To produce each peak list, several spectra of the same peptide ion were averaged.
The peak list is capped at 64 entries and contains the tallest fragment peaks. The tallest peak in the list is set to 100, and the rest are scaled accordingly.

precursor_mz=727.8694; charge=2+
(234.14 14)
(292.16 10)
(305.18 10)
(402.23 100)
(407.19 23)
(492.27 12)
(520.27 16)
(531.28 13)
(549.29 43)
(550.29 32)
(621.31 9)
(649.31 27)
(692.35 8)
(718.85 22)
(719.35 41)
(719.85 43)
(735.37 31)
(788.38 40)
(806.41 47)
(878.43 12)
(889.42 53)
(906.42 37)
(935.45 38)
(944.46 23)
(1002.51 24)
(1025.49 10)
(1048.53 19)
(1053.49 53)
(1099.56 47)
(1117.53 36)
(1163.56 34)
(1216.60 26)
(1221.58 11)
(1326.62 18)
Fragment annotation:
234.14  y2 +SK
305.18  y3 +A
402.23  y4 +P
549.29  y5 +F
735.37  y6 +W
806.41  y7 +A
935.45  y8 +E
1048.53  y9 +L
1163.56  y10 +D
1326.62  y11 +Y
292.16  b2 +KY
407.19  b3 +D
520.27  b4 +L
649.31  b5 +E
906.42  b7 +AW
1053.49  b8 +F
1221.58  b10 +PA
531.28  y5-H2O
492.27  a4
621.31  a5
878.43  a7
1025.49  a8
718.85  parent-H2O^2
719.35  parent-NH3^2
550.29  y5 M+1
719.85  parent-NH3^2 M+1
Peptide: KYDLEAWFPASK 99%
Modified residues: none
Molecular formula: C70H99N15O19
Monoisotopic mass: 1453.7242 Da
Explained intensity: 74%
Bonds covered: 10 of 11

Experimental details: Biological source: Zea mays. Acquired with CID fragmentation.